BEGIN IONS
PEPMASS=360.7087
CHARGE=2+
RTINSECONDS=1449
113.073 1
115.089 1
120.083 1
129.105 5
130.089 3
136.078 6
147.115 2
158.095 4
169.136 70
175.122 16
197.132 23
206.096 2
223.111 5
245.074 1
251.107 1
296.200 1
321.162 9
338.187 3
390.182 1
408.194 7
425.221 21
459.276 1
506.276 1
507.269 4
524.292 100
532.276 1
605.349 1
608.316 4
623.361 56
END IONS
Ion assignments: 524.292 y4, 169.136 a2, 623.361 y5, 197.132 b2, 425.221 y3, 175.122 y1, 321.162 y2-NH3, 408.194 y3-NH3, 136.078 imm. Y, 223.111 int. SY-CO, 507.269 y4-NH3, 158.095 y1-NH3, 338.187 y2, 251.107 int. SY, 506.276 y4-H2O, 296.200 b3, 605.349 y5-H2O
Peptide: PVVSYR
Chance of being right: 0.99
Modified residues: none
Chemical formula: C33H53N9O9
Monoisotopic mass: 719.3966 Da
Error: +8.6 ppm
Cleavages seen: 5 of 5
Taxon: Homo sapiens

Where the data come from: The sample analysed here came from Homo sapiens. The peptide ions were fragmented by HCD.